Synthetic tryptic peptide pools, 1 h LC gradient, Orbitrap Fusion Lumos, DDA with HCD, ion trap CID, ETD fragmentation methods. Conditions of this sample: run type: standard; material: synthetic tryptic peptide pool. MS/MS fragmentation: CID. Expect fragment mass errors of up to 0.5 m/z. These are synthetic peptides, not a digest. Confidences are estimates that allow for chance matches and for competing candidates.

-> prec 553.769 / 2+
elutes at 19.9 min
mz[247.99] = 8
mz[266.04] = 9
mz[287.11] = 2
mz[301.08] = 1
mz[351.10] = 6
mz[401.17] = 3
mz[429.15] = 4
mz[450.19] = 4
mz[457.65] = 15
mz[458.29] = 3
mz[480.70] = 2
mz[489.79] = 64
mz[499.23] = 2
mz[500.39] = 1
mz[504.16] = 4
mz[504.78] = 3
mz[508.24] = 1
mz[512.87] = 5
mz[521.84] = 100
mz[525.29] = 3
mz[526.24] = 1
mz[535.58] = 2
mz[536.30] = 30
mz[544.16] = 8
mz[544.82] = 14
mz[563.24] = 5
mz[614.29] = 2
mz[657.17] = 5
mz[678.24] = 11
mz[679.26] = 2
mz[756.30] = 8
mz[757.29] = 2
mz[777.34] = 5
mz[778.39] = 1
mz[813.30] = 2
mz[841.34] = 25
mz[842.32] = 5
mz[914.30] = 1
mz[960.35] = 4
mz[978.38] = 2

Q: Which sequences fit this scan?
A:
- GAHYDIVGM[+15.9949]K	almost certain, 99%

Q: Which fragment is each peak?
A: {"b3-H2O": 247.99, "b3": 266.04, "y3": 351.10, "a4": 401.17, "b4": 429.15, "y4": 450.19, "y8(2+)": 489.79, "y9(2+)": 525.29, "b5": 544.16, "precursor-H2O(2+)": 544.82, "y5": 563.24, "b6": 657.17, "y6": 678.24, "y6 M+1": 679.26, "b7": 756.30, "b7 M+1": 757.29, "b8": 813.30, "y7": 841.34, "y7 M+1": 842.32, "y8": 978.38}

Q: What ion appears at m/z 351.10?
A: m/z: 351.10 | Ion: y3 | Description: the last 3 residues (GMK), charge 1+

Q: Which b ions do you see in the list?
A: b3, b4, b5, b6, b7 and b8.

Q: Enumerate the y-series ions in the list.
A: y3, y4, y5, y6, y7, y8 and y9.